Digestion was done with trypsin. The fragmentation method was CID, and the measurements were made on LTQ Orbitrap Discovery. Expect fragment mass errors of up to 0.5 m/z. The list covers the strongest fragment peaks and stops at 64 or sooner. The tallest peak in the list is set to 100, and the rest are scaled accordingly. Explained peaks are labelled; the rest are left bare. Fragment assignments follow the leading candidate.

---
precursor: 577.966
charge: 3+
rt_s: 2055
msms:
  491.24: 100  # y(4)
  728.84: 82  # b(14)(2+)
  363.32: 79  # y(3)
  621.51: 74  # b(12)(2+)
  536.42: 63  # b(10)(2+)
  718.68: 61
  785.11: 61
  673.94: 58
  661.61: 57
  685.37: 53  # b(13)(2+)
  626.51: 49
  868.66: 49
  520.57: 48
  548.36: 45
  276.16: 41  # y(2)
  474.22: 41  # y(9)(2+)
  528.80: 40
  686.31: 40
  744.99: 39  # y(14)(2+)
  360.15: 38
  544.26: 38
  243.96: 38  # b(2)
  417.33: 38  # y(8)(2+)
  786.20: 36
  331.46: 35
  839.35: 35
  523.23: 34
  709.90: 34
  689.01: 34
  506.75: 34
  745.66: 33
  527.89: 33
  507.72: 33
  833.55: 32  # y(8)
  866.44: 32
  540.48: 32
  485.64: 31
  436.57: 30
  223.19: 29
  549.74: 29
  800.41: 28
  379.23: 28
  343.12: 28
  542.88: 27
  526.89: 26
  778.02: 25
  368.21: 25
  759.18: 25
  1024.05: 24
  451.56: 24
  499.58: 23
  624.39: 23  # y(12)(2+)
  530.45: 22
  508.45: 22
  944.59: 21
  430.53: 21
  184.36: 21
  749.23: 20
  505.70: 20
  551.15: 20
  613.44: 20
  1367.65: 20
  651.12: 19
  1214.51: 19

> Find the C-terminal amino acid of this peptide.
That is arginine (R).

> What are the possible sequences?
GWLKSNVNDGVAQSTR (0.99)